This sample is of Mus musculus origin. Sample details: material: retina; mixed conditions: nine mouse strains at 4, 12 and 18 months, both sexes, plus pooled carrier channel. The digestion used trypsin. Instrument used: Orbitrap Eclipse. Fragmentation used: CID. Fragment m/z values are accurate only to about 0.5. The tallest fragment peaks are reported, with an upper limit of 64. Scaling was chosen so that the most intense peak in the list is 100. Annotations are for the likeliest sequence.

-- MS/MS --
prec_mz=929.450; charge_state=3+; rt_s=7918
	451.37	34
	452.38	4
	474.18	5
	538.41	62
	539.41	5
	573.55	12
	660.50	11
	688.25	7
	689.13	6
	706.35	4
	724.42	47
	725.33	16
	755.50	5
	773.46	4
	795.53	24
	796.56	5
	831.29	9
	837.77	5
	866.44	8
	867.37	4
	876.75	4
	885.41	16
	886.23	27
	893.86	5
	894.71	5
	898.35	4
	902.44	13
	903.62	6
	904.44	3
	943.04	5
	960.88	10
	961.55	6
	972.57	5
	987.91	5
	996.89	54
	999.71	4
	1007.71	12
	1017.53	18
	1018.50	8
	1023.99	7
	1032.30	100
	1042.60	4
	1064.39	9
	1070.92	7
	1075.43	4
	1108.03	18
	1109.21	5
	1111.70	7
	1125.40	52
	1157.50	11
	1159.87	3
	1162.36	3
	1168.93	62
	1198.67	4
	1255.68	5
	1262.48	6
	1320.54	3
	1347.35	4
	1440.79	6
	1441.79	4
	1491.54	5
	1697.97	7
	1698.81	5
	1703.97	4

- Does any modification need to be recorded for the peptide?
  Yes, the peptide bears a TMTpro tag on K21.

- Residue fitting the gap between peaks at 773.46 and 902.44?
  That is a gap of 128.98, so it matches glutamate (E) (residue mass 129.04).

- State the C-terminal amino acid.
  Lysine [K].

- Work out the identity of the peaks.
  y1 at 451.37, y2 at 538.41, y3 at 724.42, y4 at 795.53, y5 at 866.44, y13²⁺ at 943.04, y14²⁺ at 1007.71, y15²⁺ at 1064.39, y17²⁺ at 1157.50, b4 at 474.18, b5 at 573.55, b6 at 660.50, b7 at 773.46, b8 at 902.44, b9 at 1017.53, b16²⁺ at 960.88, b17²⁺ at 996.89, b18²⁺ at 1032.30, b19²⁺ at 1125.40, b20²⁺ at 1168.93, b7-H2O at 755.50, y12²⁺ or b8-NH3 at 885.41, y1 13C at 452.38, y2 13C at 539.41, y3 13C at 725.33, y4 13C at 796.56, y5 13C at 867.37, b8 13C at 903.62, b9 13C at 1018.50

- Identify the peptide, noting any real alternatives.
  NYPVVSIEDPFDQDDWAAWSK[TMTpro]
Certainty: high

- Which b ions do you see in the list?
  b4, b5, b6, b7, b8, b9, b16, b17, b18, b19 and b20.

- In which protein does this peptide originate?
  Gamma-enolase (Eno2, P17183), residues 286 to 306.

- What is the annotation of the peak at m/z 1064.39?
  mz=1064.39; ion=y15²⁺; description=the last 15 residues (IEDPFDQDDWAAWSK), charge 2+

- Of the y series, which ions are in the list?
  y1, y2, y3, y4, y5, y13, y14, y15 and y17.